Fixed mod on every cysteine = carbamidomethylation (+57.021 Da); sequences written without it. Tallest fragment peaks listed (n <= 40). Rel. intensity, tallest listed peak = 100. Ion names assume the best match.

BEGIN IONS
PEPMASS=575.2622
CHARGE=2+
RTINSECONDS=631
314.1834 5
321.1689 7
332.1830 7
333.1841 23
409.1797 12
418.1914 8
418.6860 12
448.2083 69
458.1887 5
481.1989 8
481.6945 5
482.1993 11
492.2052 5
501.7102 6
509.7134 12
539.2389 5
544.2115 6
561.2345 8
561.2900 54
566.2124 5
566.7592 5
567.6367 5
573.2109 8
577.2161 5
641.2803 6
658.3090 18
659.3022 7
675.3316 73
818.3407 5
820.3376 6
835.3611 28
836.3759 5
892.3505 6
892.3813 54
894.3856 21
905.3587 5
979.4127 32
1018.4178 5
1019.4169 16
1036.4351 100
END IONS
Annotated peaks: 333.1841 is y3 +SAR | 448.2083 is y4 +D | 561.2900 is y5 +L | 675.3316 is y6 +N | 835.3611 is y7 +C | 892.3813 is y8 +G | 979.4127 is y9 +S | 1036.4351 is y10 +G | 658.3090 is y6-NH3 | 818.3407 is y7-NH3 | 409.1797 is y7-H2O^2 | 481.1989 is y9-H2O^2 | 481.6945 is y9-NH3^2 | 1018.4178 is y10-H2O | 1019.4169 is y10-NH3 | 509.7134 is y10-H2O^2
Sequence: IGSGCNLDSAR (confident)
Modified residues: only the fixed ones; Precursor mass error: -12.7 ppm; Cleavages seen: 8 of 10; Measured neutral mass: 1148.510 Da; Cleavage: one end was not made by the enzyme

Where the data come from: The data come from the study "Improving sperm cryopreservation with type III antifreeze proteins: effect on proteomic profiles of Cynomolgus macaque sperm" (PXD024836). Recorded for this sample: organism: Macaca fascicularis; material: sperm. The proteins were cleaved with trypsin. Acquisition instrument: timsTOF Pro.